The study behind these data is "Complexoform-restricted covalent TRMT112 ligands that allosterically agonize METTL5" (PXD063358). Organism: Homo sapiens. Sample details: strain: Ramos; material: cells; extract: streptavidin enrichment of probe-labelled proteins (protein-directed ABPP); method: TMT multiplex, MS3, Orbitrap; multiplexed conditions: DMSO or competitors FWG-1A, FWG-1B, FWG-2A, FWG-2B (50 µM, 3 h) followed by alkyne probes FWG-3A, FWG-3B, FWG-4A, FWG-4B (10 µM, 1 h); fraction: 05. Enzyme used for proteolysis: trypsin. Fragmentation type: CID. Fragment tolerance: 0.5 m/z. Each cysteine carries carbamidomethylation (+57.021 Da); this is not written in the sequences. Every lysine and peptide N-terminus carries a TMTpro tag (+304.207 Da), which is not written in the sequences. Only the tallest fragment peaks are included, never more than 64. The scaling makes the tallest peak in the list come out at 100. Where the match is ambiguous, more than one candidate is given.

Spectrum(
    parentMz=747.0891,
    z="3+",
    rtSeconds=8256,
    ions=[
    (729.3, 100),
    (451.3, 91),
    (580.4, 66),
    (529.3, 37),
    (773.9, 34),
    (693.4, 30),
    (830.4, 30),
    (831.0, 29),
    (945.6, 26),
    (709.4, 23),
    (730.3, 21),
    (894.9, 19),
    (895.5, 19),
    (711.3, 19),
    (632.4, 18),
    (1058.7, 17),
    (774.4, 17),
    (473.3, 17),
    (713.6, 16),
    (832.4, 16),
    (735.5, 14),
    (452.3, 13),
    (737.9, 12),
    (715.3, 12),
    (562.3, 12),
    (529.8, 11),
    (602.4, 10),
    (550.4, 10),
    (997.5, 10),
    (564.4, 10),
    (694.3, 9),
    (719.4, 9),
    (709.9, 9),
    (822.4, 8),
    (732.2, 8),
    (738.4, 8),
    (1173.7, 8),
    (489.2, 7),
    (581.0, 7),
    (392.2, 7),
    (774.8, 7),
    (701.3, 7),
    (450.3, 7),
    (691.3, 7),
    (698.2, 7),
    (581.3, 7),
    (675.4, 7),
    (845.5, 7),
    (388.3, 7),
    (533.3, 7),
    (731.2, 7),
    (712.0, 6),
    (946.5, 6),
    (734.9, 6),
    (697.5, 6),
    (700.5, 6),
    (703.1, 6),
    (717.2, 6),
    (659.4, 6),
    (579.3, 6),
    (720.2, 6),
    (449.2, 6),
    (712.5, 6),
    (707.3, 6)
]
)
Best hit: EVVSLLLDDEELEK
ID confidence: 99%
PTMs: only the fixed ones; Matched intensity: 45%; Bonds covered: 11 of 13; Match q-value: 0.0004; Protein match: Chromatin-remodeling ATPase INO80 (INO80, Q9ULG1); Protein's organism: Homo sapiens; Observed mass: 2238.245 Da
Explained peaks:
y1 451.3
y1 M+1 452.3
b7^2+ 529.8
b2 533.3
y2-18 562.3
y2 580.4
b3 632.4
y3-18 675.4
y3 693.4
y3 M+1 694.3
b10-18^2+ 700.5
b10^2+ 709.4
b4 719.4
b11^2+ 773.9
y4 822.4
b12^2+ 830.4
b5 832.4
b6 945.6
b6 M+1 946.5
b7 1058.7
b8 1173.7